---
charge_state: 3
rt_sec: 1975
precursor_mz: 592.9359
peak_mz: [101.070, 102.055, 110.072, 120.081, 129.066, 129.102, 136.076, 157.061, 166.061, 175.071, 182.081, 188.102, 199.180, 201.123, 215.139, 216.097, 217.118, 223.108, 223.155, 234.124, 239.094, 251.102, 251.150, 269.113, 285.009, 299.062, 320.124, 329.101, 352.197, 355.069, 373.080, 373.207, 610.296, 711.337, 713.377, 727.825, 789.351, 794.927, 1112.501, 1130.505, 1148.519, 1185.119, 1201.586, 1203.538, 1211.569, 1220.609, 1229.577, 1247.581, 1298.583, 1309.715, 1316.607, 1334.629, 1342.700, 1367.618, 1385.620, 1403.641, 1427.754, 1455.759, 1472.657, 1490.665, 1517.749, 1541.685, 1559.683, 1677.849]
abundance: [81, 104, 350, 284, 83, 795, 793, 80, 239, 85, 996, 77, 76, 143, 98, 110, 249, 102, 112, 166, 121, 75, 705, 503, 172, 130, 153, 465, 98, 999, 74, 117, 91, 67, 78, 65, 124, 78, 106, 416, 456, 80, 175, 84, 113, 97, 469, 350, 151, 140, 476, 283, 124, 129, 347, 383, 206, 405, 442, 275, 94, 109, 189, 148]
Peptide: IHTNWTGHGGSVSSSSY
Est. probability: 0.99
Modified residues: none | Monoisotopic mass: 1775.7863 Da | Matched intensity: 47% | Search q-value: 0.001 | Protein: 6-phosphogluconate dehydrogenase, decarboxylating (Pgd, Q9DCD0) | Taxon: Mus musculus | Observed mass: 1775.786 Da | Stretches of unproven order: I1-H2, N4-S11
Peak assignments:
| m/z | ion |
|---|---|
| 110.072 | immonium H |
| 136.076 | immonium Y |
| 157.061 | internal-SS-H2O |
| 175.071 | internal-SS |
| 182.081 | y1+ |
| 188.102 | internal-TN-CO |
| 216.097 | internal-TN |
| 223.155 | a2+ |
| 251.102 | y2-H2O+ |
| 251.150 | b2+ |
| 269.113 | y2+ |
| 352.197 | b3+ |
| 711.337 | b14++ |
| 789.351 | b16-H2O++ |
| 1130.505 | b11-H2O+ |
| 1148.519 | b11+ |
| 1229.577 | b12-H2O+ |
| 1247.581 | b12+ |
| 1316.607 | b13-H2O+ |
| 1334.629 | b13+ |
| 1403.641 | b14-H2O+ |
| 1490.665 | b15-H2O+ |

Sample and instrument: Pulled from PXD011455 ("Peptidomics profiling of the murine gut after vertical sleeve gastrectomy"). Taxon: Mus musculus. Conditions of this sample: extract: 80% acetonitrile supernatant, HLB solid phase extraction, reduced and alkylated peptides. The peptides were not produced by a protease digestion step. The measurements were made on Q Exactive.